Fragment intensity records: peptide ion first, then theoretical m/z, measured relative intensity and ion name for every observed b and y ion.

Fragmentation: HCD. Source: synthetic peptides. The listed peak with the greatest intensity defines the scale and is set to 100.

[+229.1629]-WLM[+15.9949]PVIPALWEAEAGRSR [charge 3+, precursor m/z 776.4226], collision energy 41
[175.119,20] <y1+>
[262.151,12] <y2+>
[273.659,20] <y5++>
[373.699,21] <y7++>
[416.250,80] <b1+>
[418.252,5] <y3+>
[438.220,6] <y8++>
[475.274,9] <y4+>
[529.334,100] <b2+>
[531.260,13] <y9++>
[546.311,21] <y5+>
[587.802,4] <y10++>
[623.320,3] <y11++>
[671.847,50] <y12++>
[675.353,9] <y6+>
[676.369,95] <b3+>
[728.389,10] <y13++>
[746.390,23] <y7+>
[773.422,4] <b4+>
[826.449,18] <y15++>
[872.490,19] <b5+>
[875.433,14] <y8+>
[985.574,10] <b6+>
[1061.512,13] <y9+>
[1342.686,25] <y12+>
[1455.770,4] <y13+>

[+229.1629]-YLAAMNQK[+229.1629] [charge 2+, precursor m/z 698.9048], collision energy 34
[376.276,44] <y1+>
[393.234,100] <b1+>
[504.334,20] <y2+>
[506.318,60] <b2+>
[577.355,48] <b3+>
[618.377,30] <y3+>
[648.392,39] <b4+>
[749.418,23] <y4+>
[779.432,15] <b5+>
[820.455,25] <y5+>
[891.492,28] <y6+>
[893.475,12] <b6+>
[1004.576,21] <y7+>
[1021.534,5] <b7+>

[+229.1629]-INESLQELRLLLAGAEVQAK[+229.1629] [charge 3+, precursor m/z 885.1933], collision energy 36
[343.254,43] <b1+>
[376.276,43] <y1+>
[447.313,43] <y2+>
[457.297,14] <b2+>
[575.371,43] <y3+>
[586.340,29] <b3+>
[656.875,29] <b9++>
[673.372,14] <b4+>
[674.440,29] <y4+>
[769.959,14] <b11++>
[786.456,29] <b5+>
[803.482,14] <y5+>
[806.011,100] <y13++>
[826.501,29] <b12++>
[862.019,14] <b13++>
[914.514,29] <b6+>
[926.049,14] <b15++>
[931.541,43] <y7+>
[990.570,57] <b16++>
[1002.578,43] <y8+>
[1034.620,29] <y17++>
[1040.104,29] <b17++>
[1043.557,57] <b7+>
[1104.134,29] <b18++>
[1115.662,14] <y9+>
[1139.652,14] <b19++>
[1156.163,71] <y19++>
[1156.641,71] <b8+>

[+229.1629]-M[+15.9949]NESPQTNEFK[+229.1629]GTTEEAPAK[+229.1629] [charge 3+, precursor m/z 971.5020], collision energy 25
[376.276,22] <y1+>
[544.366,91] <y3+>
[615.403,53] <y4+>
[620.291,27] <b3+>
[707.323,23] <b4+>
[744.445,14] <y5+>
[745.435,24] <y10++>
[818.969,43] <y11++>
[883.490,13] <y12++>
[890.951,55] <b11++>
[919.461,37] <b12++>
[940.512,35] <y13++>
[969.985,30] <b13++>
[974.536,20] <y7+>
[1020.509,32] <b14++>
[1085.030,35] <b15++>
[1103.591,63] <y16++>
[1132.605,49] <y9+>
[1147.107,84] <y17++>
[1149.552,61] <b16++>
[1185.070,100] <b17++>
[1211.629,16] <y18++>
[1268.650,23] <y19++>
[1269.115,45] <b19++>

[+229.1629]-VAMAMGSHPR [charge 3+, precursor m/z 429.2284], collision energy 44
[175.119,22] <y1+>
[205.119,4] <y3++>
[248.635,1] <y4++>
[272.172,39] <y2+>
[277.146,1] <y5++>
[329.239,50] <b1+>
[400.276,100] <b2+>
[409.231,5] <y3+>
[496.263,5] <y4+>
[531.316,40] <b3+>
[553.284,20] <y5+>
[602.353,13] <b4+>
[684.325,5] <y6+>
[755.362,2] <y7+>